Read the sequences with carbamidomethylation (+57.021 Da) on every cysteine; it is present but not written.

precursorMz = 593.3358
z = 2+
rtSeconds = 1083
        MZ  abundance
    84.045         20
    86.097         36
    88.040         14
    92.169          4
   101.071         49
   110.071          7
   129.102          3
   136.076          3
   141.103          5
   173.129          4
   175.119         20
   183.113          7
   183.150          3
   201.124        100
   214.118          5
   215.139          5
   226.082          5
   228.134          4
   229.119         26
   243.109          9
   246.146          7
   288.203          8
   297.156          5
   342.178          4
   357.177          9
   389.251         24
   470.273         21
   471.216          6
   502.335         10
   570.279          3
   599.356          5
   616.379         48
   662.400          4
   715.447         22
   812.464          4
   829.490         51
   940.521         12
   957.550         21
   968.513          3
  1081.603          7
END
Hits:
1. DLQNVNITLR: near certain, 99%
Mods: none
Share of listed intensity explained: 88%
Backbone bonds with an ion: 8 of 9
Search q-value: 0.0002
Matched peaks: 201.124 -> a2 | 829.490 -> y7 | 101.071 -> immonium Q | 616.379 -> y5 | 86.097 -> immonium L/I | 229.119 -> b2 | 389.251 -> y3 | 715.447 -> y6 | 470.273 -> y8-H2O^2 | 957.550 -> y8 | 175.119 -> y1 | 84.045 -> immonium Q-NH3 | 88.040 -> a1 | 940.521 -> y8-NH3 | 502.335 -> y4 | 243.109 -> int. QN | 357.177 -> b3 | 288.203 -> y2 | 471.216 -> b4 | 214.118 -> int. NV | 215.139 -> int. IT | 599.356 -> y5-NH3 | 228.134 -> int. NI | 812.464 -> y7-NH3 | 342.178 -> int. QNV

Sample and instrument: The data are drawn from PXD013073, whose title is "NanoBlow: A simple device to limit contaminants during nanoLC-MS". The sample was taken from Mus musculus. Sample details: material: brain tryptic digest; dose: 500 ng peptide injected. The proteins had been digested by trypsin. Spectra were recorded on Q Exactive using HCD fragmentation.